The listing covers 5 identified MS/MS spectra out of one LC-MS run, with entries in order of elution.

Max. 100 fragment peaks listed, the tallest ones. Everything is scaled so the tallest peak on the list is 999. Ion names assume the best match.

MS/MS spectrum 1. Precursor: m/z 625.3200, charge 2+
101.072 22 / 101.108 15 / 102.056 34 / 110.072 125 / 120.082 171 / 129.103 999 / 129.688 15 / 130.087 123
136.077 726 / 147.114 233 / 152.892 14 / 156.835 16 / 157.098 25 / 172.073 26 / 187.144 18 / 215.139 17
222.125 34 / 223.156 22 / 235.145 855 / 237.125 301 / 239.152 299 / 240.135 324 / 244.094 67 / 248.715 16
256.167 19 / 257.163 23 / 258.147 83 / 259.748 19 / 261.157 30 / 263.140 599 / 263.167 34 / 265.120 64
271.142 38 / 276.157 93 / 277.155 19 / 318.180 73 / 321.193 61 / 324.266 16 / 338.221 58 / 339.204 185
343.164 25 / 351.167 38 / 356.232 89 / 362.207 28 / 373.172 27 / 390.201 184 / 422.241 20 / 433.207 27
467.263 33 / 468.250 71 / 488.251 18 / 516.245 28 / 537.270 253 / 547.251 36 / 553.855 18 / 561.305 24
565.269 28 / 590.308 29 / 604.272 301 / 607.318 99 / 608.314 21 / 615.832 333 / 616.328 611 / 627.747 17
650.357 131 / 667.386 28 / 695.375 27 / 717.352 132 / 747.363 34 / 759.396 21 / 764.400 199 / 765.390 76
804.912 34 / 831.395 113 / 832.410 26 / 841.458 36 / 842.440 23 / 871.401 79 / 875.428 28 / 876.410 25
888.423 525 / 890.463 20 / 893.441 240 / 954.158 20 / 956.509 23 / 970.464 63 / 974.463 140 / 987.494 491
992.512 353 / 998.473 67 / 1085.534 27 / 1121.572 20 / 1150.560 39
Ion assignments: 101.072: a1; 101.108: imm(K); 102.056: imm(E); 120.082: imm(F); 129.103: y1-18; 130.087: y1-17; 147.114: y1; 239.152: b2-18; 240.135: b2-17; 257.163: b2; 258.147: y2-18; 276.157: y2; 338.221: b3-18; 339.204: b3-17; 343.164: internal VEN; 356.232: b3; 373.172: y3-17; 390.201: y3; 467.263: b4-18; 468.250: b4-17; 488.251: y8-17(2+); 537.270: y4; 615.832: precursor-18(2+); 616.328: precursor-17(2+); 650.357: y5; 695.375: b6-17; 764.400: y6; 841.458: b7-18; 842.440: b7-17; 875.428: y7-18; 876.410: y7-17; 893.441: y7; 992.512: y8; 1085.534: b9-17
Candidates, best first:
  QKVENLFNEK via the M+1 peak (0.90)
Share of listed intensity explained: 48%; Observed mass: 1248.625 Da (M+1 peak)

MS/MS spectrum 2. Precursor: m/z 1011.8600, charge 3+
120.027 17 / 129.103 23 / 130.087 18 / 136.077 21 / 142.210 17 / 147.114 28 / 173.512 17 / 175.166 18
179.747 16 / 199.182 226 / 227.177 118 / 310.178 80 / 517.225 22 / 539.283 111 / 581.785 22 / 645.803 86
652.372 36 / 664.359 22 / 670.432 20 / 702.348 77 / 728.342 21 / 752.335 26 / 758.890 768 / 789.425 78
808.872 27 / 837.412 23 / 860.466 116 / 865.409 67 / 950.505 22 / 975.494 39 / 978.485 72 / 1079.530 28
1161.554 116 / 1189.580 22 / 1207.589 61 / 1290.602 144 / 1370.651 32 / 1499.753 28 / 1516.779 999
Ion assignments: 129.103: y1-18; 130.087: y1-17; 136.077: imm(Y); 147.114: y1; 199.182: internal LL-28; 227.177: internal LL; 310.178: y2; 539.283: y4; 645.803: y11(2+); 652.372: y5; 702.348: y12(2+); 758.890: y13(2+); 789.425: y6; 860.466: y7; 975.494: y8; 1161.554: y10; 1290.602: y11; 1499.753: y13-17; 1516.779: y13
Candidates, best first:
  TRLEQEIATYRRLLEGEDAHLTQYK (0.90)
Share of listed intensity explained: 84%; Observed mass: 3032.558 Da

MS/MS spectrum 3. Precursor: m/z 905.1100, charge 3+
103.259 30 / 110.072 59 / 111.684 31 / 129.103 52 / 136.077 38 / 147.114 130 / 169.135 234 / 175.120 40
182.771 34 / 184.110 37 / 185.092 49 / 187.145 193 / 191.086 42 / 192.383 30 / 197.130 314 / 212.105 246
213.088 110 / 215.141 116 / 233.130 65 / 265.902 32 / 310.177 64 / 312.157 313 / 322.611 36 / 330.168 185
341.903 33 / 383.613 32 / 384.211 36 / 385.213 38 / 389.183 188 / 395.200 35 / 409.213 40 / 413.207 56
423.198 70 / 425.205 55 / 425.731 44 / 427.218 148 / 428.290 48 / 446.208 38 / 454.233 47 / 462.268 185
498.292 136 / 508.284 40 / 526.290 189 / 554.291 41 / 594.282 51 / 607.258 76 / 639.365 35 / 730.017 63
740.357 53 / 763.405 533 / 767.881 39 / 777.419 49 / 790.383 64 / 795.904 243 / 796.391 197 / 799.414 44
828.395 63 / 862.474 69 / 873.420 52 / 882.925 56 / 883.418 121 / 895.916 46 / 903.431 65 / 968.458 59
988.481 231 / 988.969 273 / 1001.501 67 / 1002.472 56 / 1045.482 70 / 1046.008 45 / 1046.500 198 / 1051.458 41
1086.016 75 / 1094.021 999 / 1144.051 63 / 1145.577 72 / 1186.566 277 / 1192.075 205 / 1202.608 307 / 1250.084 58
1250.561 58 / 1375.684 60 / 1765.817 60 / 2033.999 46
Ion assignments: 110.072: imm(H); 136.077: imm(Y); 175.120: y1; 184.110: internal PN-28; 185.092: internal DP-28; 187.145: a2; 197.130: b2-18; 212.105: internal PN; 213.088: internal DP; 215.141: b2; 312.157: b3-18; 330.168: b3; 409.213: b4-18; 413.207: internal TDPV; 423.198: internal PNPN; 427.218: b4; 462.268: y4; 498.292: a5; 508.284: b5-18; 526.290: b5; 740.357: y6; 882.925: y14(2+); 903.431: y7; 988.481: y16(2+); 1045.482: y17(2+); 1094.021: y18(2+); 1186.566: y9; 1192.075: y20(2+)
Candidates, best first:
  LTDPVPNPNPHESKPWYYDSLSR via the M+1 peak (0.90)
Share of listed intensity explained: 49%; Observed mass: 2712.308 Da (M+1 peak)

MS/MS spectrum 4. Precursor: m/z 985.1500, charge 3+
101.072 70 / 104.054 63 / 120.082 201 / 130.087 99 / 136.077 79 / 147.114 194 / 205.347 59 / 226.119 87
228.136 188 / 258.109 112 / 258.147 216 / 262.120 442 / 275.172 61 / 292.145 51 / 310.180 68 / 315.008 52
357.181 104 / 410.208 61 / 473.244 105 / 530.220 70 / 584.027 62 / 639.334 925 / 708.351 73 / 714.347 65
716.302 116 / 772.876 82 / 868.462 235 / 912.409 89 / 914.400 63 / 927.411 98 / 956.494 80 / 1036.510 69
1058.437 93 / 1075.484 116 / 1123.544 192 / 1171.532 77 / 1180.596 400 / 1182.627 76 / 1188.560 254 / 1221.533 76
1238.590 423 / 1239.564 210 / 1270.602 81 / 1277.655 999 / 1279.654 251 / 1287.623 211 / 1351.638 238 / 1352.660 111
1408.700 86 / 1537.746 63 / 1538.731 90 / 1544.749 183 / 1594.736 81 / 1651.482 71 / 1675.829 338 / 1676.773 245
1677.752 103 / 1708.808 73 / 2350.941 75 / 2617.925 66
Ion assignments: 101.072: imm(Q); 104.054: imm(M); 130.087: y1-17; 136.077: imm(Y); 147.114: y1; 226.119: b3-18; 228.136: internal VQ; 258.109: internal QE; 310.180: y2; 357.181: internal VQE; 410.208: internal PPQS; 473.244: y3; 639.334: y11(2+); 708.351: b13(2+); 716.302: b7; 772.876: b14(2+); 868.462: y7; 912.409: b9; 1075.484: b10; 1180.596: y10; 1188.560: b11; 1277.655: y11; 1287.623: b12; 1408.700: y12; 1537.746: y13; 1544.749: b14
Candidates, best first:
  VSGDYGHPVYIVQEMPPQSPANIYYK via the M+1 peak (0.90)
Share of listed intensity explained: 53%; Observed mass: 2952.428 Da (M+1 peak)

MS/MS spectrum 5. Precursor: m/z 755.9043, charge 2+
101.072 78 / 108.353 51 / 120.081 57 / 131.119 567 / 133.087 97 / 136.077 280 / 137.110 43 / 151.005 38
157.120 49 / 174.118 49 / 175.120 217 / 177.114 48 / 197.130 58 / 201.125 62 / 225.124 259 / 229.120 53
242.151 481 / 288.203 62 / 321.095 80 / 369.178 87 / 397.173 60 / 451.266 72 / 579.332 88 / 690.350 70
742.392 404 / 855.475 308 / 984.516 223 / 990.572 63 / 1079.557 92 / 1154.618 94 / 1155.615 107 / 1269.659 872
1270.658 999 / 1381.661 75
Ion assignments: 101.072: imm(Q); 136.077: imm(Y); 175.120: y1; 225.124: b2-17; 242.151: b2; 288.203: y2; 397.173: b4-17; 451.266: y3; 579.332: y4; 690.350: y11-18(2+); 742.392: y5; 855.475: y6; 984.516: y7; 1154.618: y9; 1155.615: y9 isotope; 1269.659: y10; 1270.658: y10 isotope
Candidates, best first:
  LQN(deam)GLEIYQYLR (0.99)
Share of listed intensity explained: 75%; Observed mass: 1509.794 Da

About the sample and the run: Sample organism: Homo sapiens. Sample conditions: material: cell line. The digestion used trypsin. Method used for fragmentation: HCD.